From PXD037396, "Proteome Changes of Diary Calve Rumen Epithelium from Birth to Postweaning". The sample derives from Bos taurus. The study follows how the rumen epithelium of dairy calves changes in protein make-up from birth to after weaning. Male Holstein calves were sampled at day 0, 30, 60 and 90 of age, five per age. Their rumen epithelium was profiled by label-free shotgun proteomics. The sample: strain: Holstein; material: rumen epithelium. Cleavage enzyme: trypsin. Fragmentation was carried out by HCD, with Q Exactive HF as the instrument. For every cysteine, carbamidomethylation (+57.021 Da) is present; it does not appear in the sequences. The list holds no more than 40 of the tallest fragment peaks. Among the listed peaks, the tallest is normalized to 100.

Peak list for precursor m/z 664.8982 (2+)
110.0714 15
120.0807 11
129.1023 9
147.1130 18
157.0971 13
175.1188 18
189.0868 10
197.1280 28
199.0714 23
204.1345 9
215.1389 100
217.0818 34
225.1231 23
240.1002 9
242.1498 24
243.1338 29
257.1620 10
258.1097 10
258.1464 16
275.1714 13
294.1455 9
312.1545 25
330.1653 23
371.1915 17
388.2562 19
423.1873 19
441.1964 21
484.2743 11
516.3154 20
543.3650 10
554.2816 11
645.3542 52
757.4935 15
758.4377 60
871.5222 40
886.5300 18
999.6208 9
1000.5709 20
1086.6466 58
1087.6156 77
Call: IQ(+0.98)SLETLGVLVR (prob. 70%); IQSLETLGVLVR as its M+1 isotope (prob. 20%)
Protein match: Importin 4 (IPO4, A0A3Q1N3C7) | Protein positions: 542-553 | Observed mass: 1327.782 Da
Ion assignments for the leading candidate:
110.0714 15 ?
120.0807 11 ?
129.1023 9 ?
147.1130 18 ?
157.0971 13 ?
175.1188 18 y1
189.0868 10 ?
197.1280 28 ?
199.0714 23 ?
204.1345 9 ?
215.1389 100 a2
217.0818 34 ?
225.1231 23 b2-H2O
240.1002 9 ?
242.1498 24 ?
243.1338 29 b2
257.1620 10 y2-NH3
258.1097 10 ?
258.1464 16 ?
275.1714 13 ?
294.1455 9 ?
312.1545 25 b3-H2O
330.1653 23 b3
371.1915 17 ?
388.2562 19 ?
423.1873 19 ?
441.1964 21 ?
484.2743 11 ?
516.3154 20 ?
543.3650 10 y5
554.2816 11 b5-H2O
645.3542 52 ?
757.4935 15 y7
758.4377 60 ?
871.5222 40 ?
886.5300 18 y8
999.6208 9 y9
1000.5709 20 ?
1086.6466 58 y10
1087.6156 77 ?